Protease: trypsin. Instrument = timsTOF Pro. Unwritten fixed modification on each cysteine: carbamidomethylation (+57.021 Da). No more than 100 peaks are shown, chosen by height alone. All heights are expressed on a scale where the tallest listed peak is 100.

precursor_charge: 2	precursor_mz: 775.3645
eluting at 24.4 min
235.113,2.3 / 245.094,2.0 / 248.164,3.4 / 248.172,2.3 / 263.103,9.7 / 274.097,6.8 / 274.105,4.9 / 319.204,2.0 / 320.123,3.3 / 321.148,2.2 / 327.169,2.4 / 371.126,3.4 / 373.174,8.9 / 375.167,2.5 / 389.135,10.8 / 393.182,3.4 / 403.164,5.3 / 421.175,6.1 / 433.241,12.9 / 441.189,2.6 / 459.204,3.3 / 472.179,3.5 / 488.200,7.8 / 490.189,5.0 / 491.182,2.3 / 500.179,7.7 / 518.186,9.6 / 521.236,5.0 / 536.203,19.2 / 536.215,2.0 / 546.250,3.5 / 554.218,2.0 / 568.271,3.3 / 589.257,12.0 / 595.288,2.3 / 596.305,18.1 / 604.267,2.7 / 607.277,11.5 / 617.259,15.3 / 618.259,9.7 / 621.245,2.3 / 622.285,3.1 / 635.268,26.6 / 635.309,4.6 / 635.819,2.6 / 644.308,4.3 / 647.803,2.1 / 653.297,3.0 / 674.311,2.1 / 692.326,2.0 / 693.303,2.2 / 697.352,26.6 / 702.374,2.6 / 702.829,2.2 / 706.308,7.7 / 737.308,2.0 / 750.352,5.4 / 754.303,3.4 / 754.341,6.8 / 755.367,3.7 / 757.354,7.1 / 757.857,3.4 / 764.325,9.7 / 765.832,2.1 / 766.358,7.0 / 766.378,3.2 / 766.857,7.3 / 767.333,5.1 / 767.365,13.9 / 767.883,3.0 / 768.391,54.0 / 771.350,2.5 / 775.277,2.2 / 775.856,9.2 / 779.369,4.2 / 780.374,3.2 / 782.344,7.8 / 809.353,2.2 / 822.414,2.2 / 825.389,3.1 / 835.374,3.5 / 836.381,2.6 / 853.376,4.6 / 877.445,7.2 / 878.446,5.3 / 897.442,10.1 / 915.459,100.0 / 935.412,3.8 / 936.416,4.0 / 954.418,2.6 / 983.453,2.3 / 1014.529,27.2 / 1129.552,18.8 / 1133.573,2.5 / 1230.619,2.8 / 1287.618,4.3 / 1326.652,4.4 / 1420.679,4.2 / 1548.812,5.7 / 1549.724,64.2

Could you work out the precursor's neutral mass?
With 1.00728 as the proton mass, (m/z − 1.00728) × 2 = 1548.714 Da.

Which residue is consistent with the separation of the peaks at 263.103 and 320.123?
A residue mass of 57.021, that of glycine (G), matches the observed gap of 57.020.

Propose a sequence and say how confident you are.
FDGTDVFATYNATK [0.99]

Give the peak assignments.
248.164: y2+
319.204: y3+
433.241: y4+
596.305: y5+
697.352: y6+
768.391: y7+
915.459: y8+
1014.529: y9+
1129.552: y10+
1230.619: y11+
1287.618: y12+
644.308: y12++
263.103: b2+
320.123: b3+
421.175: b4+
536.203: b5+
635.268: b6+
782.344: b7+
853.376: b8+
954.418: b9+
897.442: y8-H2O+
635.309: y12-H2O++
693.303: y13-NH3++
245.094: b2-H2O+
403.164: b4-H2O+
518.186: b5-H2O+
617.259: b6-H2O+
764.325: b7-H2O+
835.374: b8-H2O+
936.416: b9-H2O+
607.277: a6+
754.341: a7+
766.358: parent-H2O++
766.857: parent-NH3++
1549.724: parent+
274.105: int(DGT)
373.174: int(GTDV)
618.259: b6-H2O+ 13C
836.381: b8-H2O+ 13C

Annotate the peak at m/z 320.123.
m/z: 320.123 | Ion: b3+ | Description: the first 3 residues (FDG), charge 1+

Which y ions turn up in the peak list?
y2, y3, y4, y5, y6, y7, y8, y9, y10, y11 and y12.

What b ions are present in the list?
b2, b3, b4, b5, b6, b7, b8 and b9.